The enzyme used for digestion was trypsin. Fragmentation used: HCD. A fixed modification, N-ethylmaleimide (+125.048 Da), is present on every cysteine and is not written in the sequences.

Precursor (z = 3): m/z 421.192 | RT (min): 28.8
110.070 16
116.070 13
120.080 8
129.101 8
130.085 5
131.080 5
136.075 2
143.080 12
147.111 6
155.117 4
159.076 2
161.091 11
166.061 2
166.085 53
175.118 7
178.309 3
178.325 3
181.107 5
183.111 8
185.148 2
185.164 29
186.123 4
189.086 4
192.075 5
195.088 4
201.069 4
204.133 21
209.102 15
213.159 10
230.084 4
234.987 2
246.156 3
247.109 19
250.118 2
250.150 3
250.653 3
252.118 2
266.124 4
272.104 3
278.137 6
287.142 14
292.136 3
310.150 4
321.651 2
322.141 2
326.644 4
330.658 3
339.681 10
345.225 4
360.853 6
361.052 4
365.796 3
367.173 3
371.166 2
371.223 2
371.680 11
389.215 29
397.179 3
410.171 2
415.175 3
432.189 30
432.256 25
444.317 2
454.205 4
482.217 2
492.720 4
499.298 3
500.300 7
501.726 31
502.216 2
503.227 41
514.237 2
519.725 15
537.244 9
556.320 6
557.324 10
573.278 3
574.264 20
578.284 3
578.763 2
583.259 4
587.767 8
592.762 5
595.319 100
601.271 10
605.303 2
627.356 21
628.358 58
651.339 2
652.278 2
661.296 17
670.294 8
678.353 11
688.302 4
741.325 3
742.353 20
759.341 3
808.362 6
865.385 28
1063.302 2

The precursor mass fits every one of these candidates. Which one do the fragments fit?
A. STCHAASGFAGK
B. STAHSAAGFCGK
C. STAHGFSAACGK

Option C.

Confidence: 0.99
Assignments: 110.070 [H immonium]; 120.080 [F immonium]; 129.101 [y1-18]; 130.085 [y1-17]; 147.111 [y1]; 161.091 [a2]; 186.123 [y2-18]; 189.086 [b2]; 204.133 [y2]; 252.118 [y4^2]; 266.124 [AHG internal]; 292.136 [b6-18^2]; 310.150 [TAH internal]; 367.173 [TAHG internal]; 371.166 [b8-18^2]; 397.179 [b4]; 432.189 [y3]; 454.205 [b5]; 492.720 [y9-18^2]; 501.726 [y9^2]; 503.227 [y4]; 537.244 [y10^2]; 573.278 [a6]; 574.264 [y5]; 578.763 [y11-18^2]; 583.259 [b6-18]; 587.767 [y11^2]; 601.271 [b6]; 661.296 [y6]; 670.294 [b7-18]; 688.302 [b7]; 741.325 [b8-18]; 759.341 [b8]; 808.362 [y7]; 865.385 [y8]
Likely also present: VM[Oxidation]YSVAR/2 at m/z 421.21, with 175.118 [y1]; 246.156 [y2]; 247.109 [b2]; 345.225 [y3]; 410.171 [b3]; 432.256 [y4]; 595.319 [y5]; 742.353 [y6]